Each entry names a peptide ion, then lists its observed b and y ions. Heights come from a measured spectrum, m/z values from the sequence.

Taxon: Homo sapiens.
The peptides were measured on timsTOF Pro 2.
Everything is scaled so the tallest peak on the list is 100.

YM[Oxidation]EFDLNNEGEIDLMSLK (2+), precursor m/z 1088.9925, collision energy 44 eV
[702.244]=100 b5
[478.269]=91 y4
[948.507]=84 y8
[347.229]=67 y3
[440.149]=51 b3
[587.217]=40 b4
[591.353]=40 y5
[1248.614]=21 y11
[311.106]=18 b2
[819.464]=18 y7

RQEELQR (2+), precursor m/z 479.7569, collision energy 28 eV
[285.167]=100 b2
[802.405]=94 y6
[414.210]=86 b3
[543.252]=75 b4
[545.304]=74 y4
[656.336]=62 b5
[674.347]=58 y5
[416.262]=46 y3
[784.395]=31 b6

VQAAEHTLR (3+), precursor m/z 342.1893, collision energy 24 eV
[389.251]=100 y3
[526.310]=84 y4
[726.389]=48 y6
[363.698]=45 y6++
[288.203]=36 y2
[655.352]=33 y5
[328.180]=28 y5++
[263.658]=27 y4++
[797.426]=19 y7
[370.208]=11 b4
[399.217]=6 y7++
[299.171]=6 b3

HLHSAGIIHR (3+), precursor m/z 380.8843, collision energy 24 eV
[425.262]=100 y3
[595.367]=41 y5
[238.124]=35 b4++
[302.154]=34 b6++
[273.643]=32 b5++
[388.209]=30 b3
[538.346]=27 y4
[666.405]=27 y6
[312.178]=26 y2
[445.751]=26 y8++
[298.187]=23 y5++
[475.241]=20 b4
[716.384]=18 b7
[603.300]=16 b6
[546.278]=11 b5
[753.437]=10 y7
[251.150]=10 b2

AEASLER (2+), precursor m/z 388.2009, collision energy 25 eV
[575.315]=100 y5
[504.278]=53 y4
[417.246]=14 y3
[704.357]=13 y6
[304.162]=10 y2
[201.087]=9 b2
[472.240]=8 b5
[272.124]=6 b3

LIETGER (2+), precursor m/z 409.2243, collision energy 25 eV
[591.273]=100 y5
[462.231]=17 y4
[704.357]=17 y6
[227.175]=14 b2
[304.162]=12 y2
[361.183]=12 y3
[356.218]=7 b3

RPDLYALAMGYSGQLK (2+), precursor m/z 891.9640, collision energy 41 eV
[369.188]=100 b3
[260.197]=84 y2
[900.494]=82 b8
[1031.534]=80 b9
[829.457]=78 b7
[532.309]=67 y5
[752.394]=64 y7
[645.336]=53 b5
[883.434]=53 y8
[716.373]=51 b6
[482.272]=47 b4

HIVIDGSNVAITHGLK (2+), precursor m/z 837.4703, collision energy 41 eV
[251.150]=100 b2
[350.219]=71 b3
[739.446]=68 y7
[463.303]=65 b4
[668.409]=65 y6
[578.330]=48 b5
[836.426]=44 b8
[722.383]=42 b7
[555.325]=40 y5
[317.218]=19 y3
[1324.722]=18 y13
[454.277]=16 y4
[935.495]=16 b9
[1423.790]=16 y14

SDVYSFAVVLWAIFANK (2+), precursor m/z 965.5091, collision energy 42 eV
[302.135]=100 b3
[663.382]=70 y6
[1061.614]=54 y9
[1160.683]=52 y10
[770.336]=48 b7
[849.462]=45 y7
[479.261]=41 y4
[699.298]=36 b6
[869.404]=21 b8
[968.472]=18 b9
[1231.720]=18 y11

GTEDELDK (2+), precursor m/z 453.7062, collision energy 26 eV
[748.336]=100 y6
[619.293]=86 y5
[262.140]=32 y2
[504.266]=21 y4
[288.119]=14 b3
[375.224]=14 y3
[849.384]=8 y7

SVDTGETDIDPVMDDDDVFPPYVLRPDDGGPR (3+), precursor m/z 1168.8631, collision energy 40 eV
[719.875]=100 y13++
[491.757]=83 y9++
[460.204]=71 b5
[671.349]=55 y12++
[589.246]=42 b6
[690.294]=42 b7
[1033.432]=41 b10
[541.291]=31 y10++
[918.405]=26 b9

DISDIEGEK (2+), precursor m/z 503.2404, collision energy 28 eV
[777.362]=100 y7
[575.304]=58 y5
[462.219]=43 y4
[333.177]=35 y3
[690.330]=26 y6
[229.118]=18 b2
[316.150]=14 b3
[431.177]=5 b4